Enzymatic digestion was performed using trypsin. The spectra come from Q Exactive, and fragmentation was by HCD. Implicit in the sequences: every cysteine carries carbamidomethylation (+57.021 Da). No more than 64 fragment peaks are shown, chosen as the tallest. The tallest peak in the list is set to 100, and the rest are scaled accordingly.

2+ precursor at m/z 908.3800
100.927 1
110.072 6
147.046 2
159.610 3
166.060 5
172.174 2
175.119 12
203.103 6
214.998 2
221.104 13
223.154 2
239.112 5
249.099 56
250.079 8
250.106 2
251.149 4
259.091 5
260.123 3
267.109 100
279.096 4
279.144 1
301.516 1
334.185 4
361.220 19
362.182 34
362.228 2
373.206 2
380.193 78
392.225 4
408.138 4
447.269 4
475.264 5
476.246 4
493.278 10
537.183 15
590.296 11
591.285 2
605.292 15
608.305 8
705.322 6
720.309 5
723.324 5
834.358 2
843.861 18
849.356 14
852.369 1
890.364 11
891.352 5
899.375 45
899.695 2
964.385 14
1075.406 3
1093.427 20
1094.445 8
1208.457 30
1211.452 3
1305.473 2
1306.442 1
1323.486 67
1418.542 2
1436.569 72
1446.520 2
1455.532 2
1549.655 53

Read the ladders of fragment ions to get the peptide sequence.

Converting the precursor at m/z 908.3800 (2+) to neutral mass gives 1814.745 Da.

From a start of water plus a proton (19.018), the y ions read from the C-terminal end:
y1 175.119: +156.101 = R
y3 361.220: +186.101 = a gap that fits S + V (order open)
y4 476.246: +115.026 = D
y5 605.292: +129.046 = E
y6 720.309: +115.017 = D
y7 849.356: +129.047 = E
y8 964.385: +115.029 = D
y9 1093.427: +129.042 = E
y10 1208.457: +115.030 = D
y11 1323.486: +115.029 = D
y12 1436.569: +113.083 = L/I
y13 1549.655: +113.086 = L/I
Intact peptide (MH+) less the final y ion: 266.10 = a gap that fits E + H (order open)

b ladder, starting at 1.007 for a proton, read from the N-terminus:
b2 267.109: +266.102 = a gap that fits E + H (order open)
b3 380.193: +113.084 = L/I
b4 493.278: +113.085 = L/I
b5 608.305: +115.027 = D
b6 723.324: +115.019 = D
b7 852.369: +129.045 = E
b 1455.532: +603.163 = residues left unassigned
Final b -> MH+ less water: 342.21 = residues left unassigned

What the steps support is [266.102 Da]LLDDEDEDED[186.101 Da]R; they leave the rest open. Each L may be isoleucine.

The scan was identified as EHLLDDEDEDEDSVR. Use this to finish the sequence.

- EH: calculated 266.102, observed 266.102
- SV: calculated 186.100, observed 186.101
Whole peptide: calculated 1814.744 Da, measured 1814.745.

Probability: 0.99
Peaks accounted for: 110.072 = imm(H) | 175.119 = y(1)+ | 223.154 = int. HL-CO | 239.112 = a(2)+ | 249.099 = b(2)-H2O+ | 251.149 = int. HL | 267.109 = b(2)+ | 361.220 = y(3)+ | 362.182 = b(3)-H2O+ | 380.193 = b(3)+ | 475.264 = b(4)-H2O+ | 476.246 = y(4)+ | 493.278 = b(4)+ | 590.296 = b(5)-H2O+ | 605.292 = y(5)+ | 608.305 = b(5)+ | 705.322 = b(6)-H2O+ | 720.309 = y(6)+ | 723.324 = b(6)+ | 834.358 = b(7)-H2O+ | 843.861 = y(14)++ | 849.356 = y(7)+ | 852.369 = b(7)+ | 899.375 = prec-H2O++ | 964.385 = y(8)+ | 1075.406 = y(9)-H2O+ | 1093.427 = y(9)+ | 1208.457 = y(10)+ | 1305.473 = y(11)-H2O+ | 1306.442 = y(11)-NH3+ | 1323.486 = y(11)+ | 1418.542 = y(12)-H2O+ | 1436.569 = y(12)+ | 1455.532 = b(12)+ | 1549.655 = y(13)+